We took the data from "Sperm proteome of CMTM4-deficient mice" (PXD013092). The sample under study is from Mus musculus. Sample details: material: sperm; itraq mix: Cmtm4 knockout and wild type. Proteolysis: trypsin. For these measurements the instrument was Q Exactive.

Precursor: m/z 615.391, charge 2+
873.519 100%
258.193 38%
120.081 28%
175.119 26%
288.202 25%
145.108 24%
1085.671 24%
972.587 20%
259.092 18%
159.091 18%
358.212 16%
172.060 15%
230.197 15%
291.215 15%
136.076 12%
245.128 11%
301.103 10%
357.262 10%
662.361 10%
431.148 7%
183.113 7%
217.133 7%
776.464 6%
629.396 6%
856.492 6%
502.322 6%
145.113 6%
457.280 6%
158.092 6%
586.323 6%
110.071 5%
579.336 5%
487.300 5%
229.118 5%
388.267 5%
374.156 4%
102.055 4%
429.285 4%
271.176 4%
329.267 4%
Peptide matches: {"[+144.1021]-LVPFLVELR": "99%"}
Matched intensity: 68%
Cleavages seen: 6 of 8
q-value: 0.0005
Peak identities:
175.12: y1 +R
288.20: y2 +L
629.40: y5 +LVE
776.46: y6 +F
873.52: y7 +P
972.59: y8 +V
258.19: b1 +[+144.1021]-L
357.26: b2 +V
158.09: y1-NH3
271.18: y2-NH3
856.49: y7-NH3
230.20: a1
329.27: a2
217.13: internal PF-CO
229.12: internal VE
245.13: internal PF
358.21: internal PFL
457.28: internal VPFL
586.32: internal PFLVE
102.06: imm(E)
120.08: imm(F)
145.11: whole tag